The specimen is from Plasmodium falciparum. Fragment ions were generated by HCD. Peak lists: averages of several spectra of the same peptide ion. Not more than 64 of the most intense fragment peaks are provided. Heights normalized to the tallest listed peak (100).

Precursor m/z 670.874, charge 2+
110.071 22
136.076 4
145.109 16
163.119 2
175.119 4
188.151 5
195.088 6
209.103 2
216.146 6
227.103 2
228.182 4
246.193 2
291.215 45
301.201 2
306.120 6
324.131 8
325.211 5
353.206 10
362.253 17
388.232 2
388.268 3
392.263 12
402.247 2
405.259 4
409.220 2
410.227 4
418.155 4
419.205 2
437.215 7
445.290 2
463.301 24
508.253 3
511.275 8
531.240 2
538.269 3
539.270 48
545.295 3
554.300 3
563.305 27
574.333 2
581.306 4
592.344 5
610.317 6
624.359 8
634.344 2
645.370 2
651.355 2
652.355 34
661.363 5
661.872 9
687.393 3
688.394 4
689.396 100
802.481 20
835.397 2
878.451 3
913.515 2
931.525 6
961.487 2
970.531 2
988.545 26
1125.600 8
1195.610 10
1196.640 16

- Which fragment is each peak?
  689.40 is y(5), 539.27 is b(4), 291.22 is y(1), 652.36 is b(5), 563.31 is y(9)²⁺, 988.55 is y(8), 463.30 is y(3), 110.07 is imm. H, 802.48 is y(6), 362.25 is y(2), 145.11 is tag ion, 353.21 is b(2), 661.87 is precursor-H2O²⁺, 324.13 is internal HGE, 624.36 is a(5), 1125.60 is y(9), 511.28 is a(4), 437.22 is internal HGEL, 306.12 is internal HGE-H2O, 931.53 is y(7), 195.09 is internal HG, 216.15 is b(1), 188.15 is a(1), 325.21 is a(2), 592.34 is y(4), 410.23 is b(3), 878.45 is b(7), 554.30 is y(9)-H2O²⁺, 574.33 is y(4)-H2O, 227.10 is internal PE, 970.53 is y(8)-H2O, 445.29 is y(3)-H2O, 961.49 is b(8)-H2O, 634.34 is b(5)-H2O, 913.52 is y(7)-H2O

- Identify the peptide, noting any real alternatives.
  (itraq4)-AHGELPETAK(itraq4)
Match confidence: 99%

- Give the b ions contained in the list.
  b1, b2, b3, b4, b5 and b7.